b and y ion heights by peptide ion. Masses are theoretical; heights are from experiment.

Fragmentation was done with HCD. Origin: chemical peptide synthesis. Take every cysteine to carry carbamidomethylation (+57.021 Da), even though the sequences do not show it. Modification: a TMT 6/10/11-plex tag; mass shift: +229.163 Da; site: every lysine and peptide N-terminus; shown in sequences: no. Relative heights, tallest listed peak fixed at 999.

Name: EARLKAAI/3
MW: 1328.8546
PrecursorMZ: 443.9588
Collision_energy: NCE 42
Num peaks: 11
132.102 500 y1
203.139 278 y2
293.679 518 b3++
350.221 19 b4++
359.213 999 b1
486.332 851 y7++
528.850 37 b5++
564.369 37 b6++
631.434 426 y4
699.435 518 b4
744.518 204 y5

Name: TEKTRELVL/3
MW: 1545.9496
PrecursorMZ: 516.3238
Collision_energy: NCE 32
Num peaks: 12
132.102 454 y1
231.170 363 y2
331.218 91 b1
409.263 272 b3++
459.787 182 b4++
460.260 182 b2
473.297 999 y4
537.837 91 b5++
544.355 272 y7++
608.877 91 y8++
658.901 182 b7++
708.435 182 b8++

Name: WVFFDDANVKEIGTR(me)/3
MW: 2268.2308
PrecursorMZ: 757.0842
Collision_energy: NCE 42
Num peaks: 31
189.135 589 y1
290.182 50 y2
347.204 150 y3
416.250 999 b1
460.288 290 y4
473.798 50 y6++
515.318 649 b2
523.332 70 y7++
580.353 50 y8++
589.330 110 y5
615.872 300 y9++
662.386 330 b3
673.385 120 y10++
730.899 30 y11++
804.433 20 y12++
809.455 50 b4
840.961 20 b10++
877.967 40 y13++
905.482 30 b11++
924.482 120 b5
927.502 40 y14++
946.588 40 y6
1039.509 160 b6
1045.657 20 y7
1110.546 30 b7
1159.700 30 y8
1224.589 50 b8
1230.737 40 y9
1345.764 20 y10
1460.791 20 y11
1607.859 30 y12

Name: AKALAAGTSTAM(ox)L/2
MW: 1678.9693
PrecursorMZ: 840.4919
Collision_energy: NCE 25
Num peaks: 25
279.137 280 y2
350.174 120 y3
451.222 40 y4
492.834 60 b6++
521.345 20 b7++
538.254 40 y5
571.869 40 b8++
615.385 150 b9++
639.302 50 y6
658.465 40 b2
665.908 420 b10++
696.323 90 y7
701.427 969 b11++
729.502 70 b3
767.360 60 y8
774.945 999 b12++
838.398 50 y9
842.586 120 b4
913.624 140 b5
984.661 210 b6
1041.682 100 b7
1142.730 100 b8
1229.762 90 b9
1330.809 100 b10
1401.847 130 b11

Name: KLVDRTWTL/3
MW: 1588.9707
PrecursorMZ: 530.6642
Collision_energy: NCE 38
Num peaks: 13
132.102 339 y1
233.150 525 y2
294.218 440 b1++
350.760 305 b2++
400.294 288 b3++
457.807 999 b4++
535.858 68 b5++
586.382 68 b6++
676.378 559 y5
679.421 85 b7++
791.405 220 y6
890.473 237 y7
1003.557 288 y8